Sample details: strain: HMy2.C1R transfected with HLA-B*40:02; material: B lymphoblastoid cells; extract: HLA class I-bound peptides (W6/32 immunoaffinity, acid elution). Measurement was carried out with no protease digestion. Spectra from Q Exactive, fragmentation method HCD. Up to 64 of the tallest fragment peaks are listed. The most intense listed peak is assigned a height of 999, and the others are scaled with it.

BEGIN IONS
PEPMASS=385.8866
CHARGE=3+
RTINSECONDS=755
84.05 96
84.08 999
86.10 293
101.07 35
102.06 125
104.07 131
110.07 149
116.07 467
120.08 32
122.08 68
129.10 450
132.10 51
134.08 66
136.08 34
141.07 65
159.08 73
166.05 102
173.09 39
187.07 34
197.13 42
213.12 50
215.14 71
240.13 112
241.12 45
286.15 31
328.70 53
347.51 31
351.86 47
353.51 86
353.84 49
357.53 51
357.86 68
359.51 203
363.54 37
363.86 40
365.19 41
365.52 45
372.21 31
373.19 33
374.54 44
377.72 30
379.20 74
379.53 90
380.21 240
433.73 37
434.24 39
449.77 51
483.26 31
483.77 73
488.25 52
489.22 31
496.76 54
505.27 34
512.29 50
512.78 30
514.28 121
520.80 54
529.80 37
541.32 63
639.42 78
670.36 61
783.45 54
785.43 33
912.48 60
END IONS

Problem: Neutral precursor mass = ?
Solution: 1154.638 Da = 3 × (m/z − 1.00728).

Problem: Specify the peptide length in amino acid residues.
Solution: A total of 9 residues.

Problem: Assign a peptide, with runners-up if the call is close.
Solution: KEIEQRQKP
Confidence: almost certain, 99%
Other possibilities: none found

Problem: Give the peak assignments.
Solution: 84.08: immonium K-NH3, 116.07: y1+, 86.10: immonium L/I, 380.21: parent-NH3+++, 102.06: immonium E, 514.28: y8++, 240.13: b2-H2O+, 84.05: immonium E-H2O, 541.32: internal-QRQK, 912.48: b7+, 520.80: b8++, 328.70: y5++, 449.77: y7++, 512.29: b8-NH3++, 241.12: b2-NH3+, 101.07: immonium Q, 505.27: y8-H2O++, 785.43: y6+